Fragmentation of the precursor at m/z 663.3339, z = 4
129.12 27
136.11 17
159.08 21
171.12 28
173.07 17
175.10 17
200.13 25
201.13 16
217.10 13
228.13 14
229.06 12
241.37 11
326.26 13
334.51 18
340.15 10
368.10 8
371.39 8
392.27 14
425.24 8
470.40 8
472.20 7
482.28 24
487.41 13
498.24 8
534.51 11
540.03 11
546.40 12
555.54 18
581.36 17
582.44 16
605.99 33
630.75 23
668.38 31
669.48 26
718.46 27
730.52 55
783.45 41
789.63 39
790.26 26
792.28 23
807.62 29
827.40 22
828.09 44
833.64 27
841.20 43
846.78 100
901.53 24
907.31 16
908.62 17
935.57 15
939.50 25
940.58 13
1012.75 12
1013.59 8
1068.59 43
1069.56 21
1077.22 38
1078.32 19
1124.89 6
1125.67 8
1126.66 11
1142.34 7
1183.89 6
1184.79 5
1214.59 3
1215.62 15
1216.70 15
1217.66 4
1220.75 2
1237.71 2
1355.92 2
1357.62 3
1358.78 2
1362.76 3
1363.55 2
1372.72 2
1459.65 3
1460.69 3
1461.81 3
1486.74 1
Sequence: IGNGGVEEIKGHPFFEGVDWGHIR, 0.99
PTMs: none
Formula: C121H176N34O34
Error: -0.9 ppm
Cleavages seen: 17 of 23
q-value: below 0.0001
Organism: Mus musculus
Observed mass: 2649.306 Da
Order not shown by the fragments: E8-K10, G11-H12, G17-V18, H22-I23
Assignments:
846.78 y23(3+)
730.52 y12(2+)
1068.59 y9
783.45 y6
789.63 y21(3+)
1077.22 y18(2+)
668.38 y5
171.12 b2
718.46 b14(2+) or y18(3+)
200.13 b5(2+)
939.50 y8
482.28 y4
792.28 b15(2+)
827.40 y14(2+)
159.08 immonium W
1069.56 y9 M+1
175.10 y1
1215.62 y10
940.58 y8 M+1
487.41 y12(3+)
1012.75 y17(2+)
1126.66 y19(2+)
498.24 b6
425.24 y3
1183.89 y21(2+)
1362.76 y11
1460.69 y12 M+1
1459.65 y12

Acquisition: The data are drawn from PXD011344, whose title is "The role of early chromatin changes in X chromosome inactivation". This sample is of Mus musculus origin. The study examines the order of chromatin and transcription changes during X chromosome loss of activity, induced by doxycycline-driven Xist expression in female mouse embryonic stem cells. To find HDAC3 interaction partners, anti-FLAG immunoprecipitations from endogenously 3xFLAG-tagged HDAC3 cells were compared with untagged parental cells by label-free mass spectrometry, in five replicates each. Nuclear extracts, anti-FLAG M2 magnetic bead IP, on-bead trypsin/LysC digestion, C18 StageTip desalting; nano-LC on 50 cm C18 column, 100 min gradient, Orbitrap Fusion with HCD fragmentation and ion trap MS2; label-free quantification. Sample conditions: strain: TX1072 female embryonic stem cell line or derived clone; material: embryonic stem cell nuclear extract; extract: anti-FLAG immunoprecipitation, on-bead digest. Digestion of the proteins employed trypsin. The peptide ions were fragmented by HCD; the mass spectrometer was Orbitrap Fusion. Fragment tolerance: 0.5 m/z.